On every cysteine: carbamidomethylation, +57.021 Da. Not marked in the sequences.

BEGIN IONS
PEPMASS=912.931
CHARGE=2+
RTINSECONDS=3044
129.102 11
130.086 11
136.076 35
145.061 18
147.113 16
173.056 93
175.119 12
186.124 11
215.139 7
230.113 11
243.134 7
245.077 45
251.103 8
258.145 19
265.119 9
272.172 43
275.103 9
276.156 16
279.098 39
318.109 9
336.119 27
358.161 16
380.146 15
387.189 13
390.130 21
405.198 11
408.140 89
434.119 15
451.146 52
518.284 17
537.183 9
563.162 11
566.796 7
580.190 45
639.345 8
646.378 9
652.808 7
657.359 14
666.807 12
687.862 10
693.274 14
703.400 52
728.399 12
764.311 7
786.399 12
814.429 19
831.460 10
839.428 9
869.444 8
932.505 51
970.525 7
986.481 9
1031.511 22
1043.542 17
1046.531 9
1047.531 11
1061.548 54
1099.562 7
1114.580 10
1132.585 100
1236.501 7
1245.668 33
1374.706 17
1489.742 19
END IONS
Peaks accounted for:
129.102 y1-H2O
130.086 y1-NH3
136.076 imm Y
145.061 a1
147.113 y1
173.056 b1
186.124 internal GK
215.139 internal EL-CO
230.113 internal TQ
243.134 internal EL
245.077 internal DE
251.103 internal YD-CO
258.145 y2-H2O
276.156 y2
279.098 internal YD
318.109 b2-H2O
336.119 b2
358.161 internal DEL
387.189 y3-H2O
390.130 internal YDE-H2O
405.198 y3
408.140 internal YDE
451.146 b3
518.284 y4
566.796 y10^2+
580.190 b4
646.378 y5
687.862 y12^2+
693.274 b5
703.400 y6
764.311 b6
814.429 y7-NH3
831.460 y7
932.505 y8
1043.542 y9-H2O
1061.548 y9
1114.580 y10-H2O
1132.585 y10
1245.668 y11
1374.706 y12
1489.742 y13
Best match: (carb)-EYDELAETQGKLEEK
Confidence in the match: firm, 99%
Alternative assignments: none in contention
Chemical formula: C77H121N19O32; Calculated monoisotopic mass: 1823.8425 Da; Share of listed intensity explained: 79%; Bond coverage: 14 of 14; Taxon: Homo sapiens; Neutral mass: 1823.847 Da

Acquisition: The sample comes from Homo sapiens. Conditions of this sample: clinical group: histologically normal; time: adult; material: CD4+ T cells; extract: basic reversed-phase peptide fractionation; method: basic reversed-phase fractionation, LTQ Orbitrap Elite; fraction: 05. The peptides result from digestion with trypsin. Fragmentation method: HCD.